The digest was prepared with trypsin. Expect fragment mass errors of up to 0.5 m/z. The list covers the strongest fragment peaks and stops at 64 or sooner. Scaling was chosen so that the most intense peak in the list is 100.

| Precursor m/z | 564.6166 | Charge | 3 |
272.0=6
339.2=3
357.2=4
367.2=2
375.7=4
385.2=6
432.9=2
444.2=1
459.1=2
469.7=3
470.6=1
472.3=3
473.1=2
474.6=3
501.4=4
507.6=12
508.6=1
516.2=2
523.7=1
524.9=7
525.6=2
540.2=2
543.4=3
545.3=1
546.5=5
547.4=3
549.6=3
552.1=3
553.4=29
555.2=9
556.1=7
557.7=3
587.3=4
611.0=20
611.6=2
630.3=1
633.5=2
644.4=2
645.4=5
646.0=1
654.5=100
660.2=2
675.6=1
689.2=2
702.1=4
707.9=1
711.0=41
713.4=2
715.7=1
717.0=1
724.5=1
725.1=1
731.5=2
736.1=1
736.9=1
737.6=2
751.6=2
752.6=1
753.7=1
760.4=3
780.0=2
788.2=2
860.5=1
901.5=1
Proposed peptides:
1. GDVISDGPSNPHDILR (prob. 0.99)
Precursor mass error: +0.3 ppm
Share of listed intensity explained: 67%
Measured neutral mass: 1690.828 Da
Marked peaks: b(3)+ at 272.0; b(4)-H2O+ at 367.2; y(6)++ at 375.7; b(4)+ at 385.2; b(5)+ at 472.3; y(14)+++ at 507.6; y(9)++ at 524.9; y(10)++ at 553.4; b(6)+ at 587.3; y(11)++ at 611.0; y(12)++ at 654.5; y(13)++ at 711.0; y(14)++ at 760.4